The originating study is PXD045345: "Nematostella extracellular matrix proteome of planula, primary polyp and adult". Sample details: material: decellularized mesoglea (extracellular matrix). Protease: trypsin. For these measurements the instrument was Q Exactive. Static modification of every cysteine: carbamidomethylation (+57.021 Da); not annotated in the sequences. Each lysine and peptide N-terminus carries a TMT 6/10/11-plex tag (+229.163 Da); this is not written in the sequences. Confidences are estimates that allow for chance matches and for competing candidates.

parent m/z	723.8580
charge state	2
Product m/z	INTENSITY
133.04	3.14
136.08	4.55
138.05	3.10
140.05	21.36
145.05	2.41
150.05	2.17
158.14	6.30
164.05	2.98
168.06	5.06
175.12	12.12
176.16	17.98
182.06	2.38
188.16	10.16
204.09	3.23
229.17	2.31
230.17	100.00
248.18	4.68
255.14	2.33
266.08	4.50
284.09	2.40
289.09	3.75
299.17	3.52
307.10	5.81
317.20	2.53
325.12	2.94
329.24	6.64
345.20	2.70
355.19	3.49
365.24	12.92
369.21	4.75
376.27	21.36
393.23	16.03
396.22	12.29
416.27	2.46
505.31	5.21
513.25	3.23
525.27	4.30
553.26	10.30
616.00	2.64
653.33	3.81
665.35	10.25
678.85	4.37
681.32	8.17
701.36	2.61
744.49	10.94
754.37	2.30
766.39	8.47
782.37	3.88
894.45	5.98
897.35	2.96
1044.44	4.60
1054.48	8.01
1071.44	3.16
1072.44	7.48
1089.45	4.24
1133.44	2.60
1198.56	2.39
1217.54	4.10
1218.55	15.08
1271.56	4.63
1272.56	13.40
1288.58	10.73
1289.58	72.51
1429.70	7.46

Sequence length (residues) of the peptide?
Peptide length = 7 residues.

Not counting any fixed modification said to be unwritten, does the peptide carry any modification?
Negative.

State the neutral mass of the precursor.
The neutral mass is 1445.701 Da, from (m/z − 1.00728) × 2.

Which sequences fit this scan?
YCQTCEK
Confidence in the match: 0.99
Runners-up: nothing close

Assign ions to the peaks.
376.27 -> y1; 505.31 -> y2; 665.35 -> y3; 766.39 -> y4; 894.45 -> y5; 1054.48 -> y6; 393.23 -> b1; 553.26 -> b2; 681.32 -> b3; 782.37 -> b4; 1071.44 -> b6; 365.24 -> a1; 525.27 -> a2; 653.33 -> a3; 754.37 -> a4; 133.04 -> immonium C(cam); 136.08 -> immonium Y; 230.17 -> tag ion